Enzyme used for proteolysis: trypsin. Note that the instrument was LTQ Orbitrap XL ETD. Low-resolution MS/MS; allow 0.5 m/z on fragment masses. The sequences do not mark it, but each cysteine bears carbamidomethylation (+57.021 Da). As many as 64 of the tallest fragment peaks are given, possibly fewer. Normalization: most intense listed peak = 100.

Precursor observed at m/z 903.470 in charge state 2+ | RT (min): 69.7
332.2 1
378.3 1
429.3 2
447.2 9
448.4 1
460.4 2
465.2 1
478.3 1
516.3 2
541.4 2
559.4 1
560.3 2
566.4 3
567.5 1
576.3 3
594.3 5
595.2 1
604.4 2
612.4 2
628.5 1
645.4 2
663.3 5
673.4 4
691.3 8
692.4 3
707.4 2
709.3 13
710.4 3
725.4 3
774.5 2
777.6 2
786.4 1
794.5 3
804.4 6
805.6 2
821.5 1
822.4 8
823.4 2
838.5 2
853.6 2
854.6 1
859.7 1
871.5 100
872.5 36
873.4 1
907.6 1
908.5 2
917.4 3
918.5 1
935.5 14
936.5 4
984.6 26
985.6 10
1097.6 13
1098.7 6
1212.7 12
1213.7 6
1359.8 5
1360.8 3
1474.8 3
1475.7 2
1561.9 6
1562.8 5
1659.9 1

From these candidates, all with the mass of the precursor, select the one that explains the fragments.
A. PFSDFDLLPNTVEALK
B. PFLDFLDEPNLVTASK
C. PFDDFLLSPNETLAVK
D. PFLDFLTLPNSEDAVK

Selected: A, PFSDFDLLPNTVEALK. b and y ions that find a matching peak: 18 for A, 4 for B, 6 for C and 5 for D.

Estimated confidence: almost certain, 99%
Peak assignments:
y8	871.5
y8 iso1	872.5
y9	984.6
b8	935.5
b6	709.3
y10	1097.6
y11	1212.7
y9 iso1	985.6
b4	447.2
b6-18	691.3
b7	822.4
y11 iso1	1213.7
y10 iso1	1098.7
b7-18	804.4
y14	1561.9
y12	1359.8
b5	594.3
y14 iso1	1562.8
b8 iso1	936.5
b6 iso1	710.4
b8-18	917.4
y12 iso1	1360.8
a7	794.5
b5-18	576.3
b6-18 iso1	692.4
a5	566.4
y13	1474.8
y7	774.5
b7 iso1	823.4
b4-18	429.3
b13	1475.7
b7-18 iso1	805.6
b5 iso1	595.2
b4 iso1	448.4
b15	1659.9